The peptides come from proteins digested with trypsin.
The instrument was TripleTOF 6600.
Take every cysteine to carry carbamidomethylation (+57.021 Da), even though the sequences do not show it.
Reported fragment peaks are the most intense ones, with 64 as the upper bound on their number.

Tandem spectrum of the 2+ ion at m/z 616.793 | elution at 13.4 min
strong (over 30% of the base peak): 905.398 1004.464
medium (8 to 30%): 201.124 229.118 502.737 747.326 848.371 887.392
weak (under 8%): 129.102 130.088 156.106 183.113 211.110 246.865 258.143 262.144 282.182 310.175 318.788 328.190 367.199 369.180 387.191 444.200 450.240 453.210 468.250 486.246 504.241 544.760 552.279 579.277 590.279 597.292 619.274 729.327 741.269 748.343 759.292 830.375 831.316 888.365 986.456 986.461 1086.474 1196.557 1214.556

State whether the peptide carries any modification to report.
No.

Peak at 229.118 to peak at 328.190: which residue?
Gap 99.072: valine (V), residue mass 99.068.

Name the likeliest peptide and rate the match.
1. EVVGTENGGGADK (confidence 99%)

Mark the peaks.
129.102,y_1-H2O
130.088,y_1-NH3
201.124,a_2
211.110,b_2-H2O
229.118,b_2
258.143,int(VGT)
262.144,y_2
310.175,b_3-H2O
328.190,b_3
367.199,b_4-H2O
444.200,y_10-H2O 2+
453.210,y_10 2+
468.250,b_5-H2O
486.246,b_5
502.737,y_11 2+
504.241,y_6
552.279,y_12 2+
597.292,b_6-H2O
729.327,b_7
747.326,y_8
830.375,y_9-H2O
848.371,y_9
887.392,y_10-H2O
888.365,y_10-NH3
905.398,y_10
986.456,y_11-H2O
1004.464,y_11
1086.474,b_12

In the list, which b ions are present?
b2, b3, b5, b7 and b12.

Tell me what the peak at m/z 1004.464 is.
That peak, m/z 1004.464, is y_11: the last 11 residues (VGTENGGGADK), charge 1+.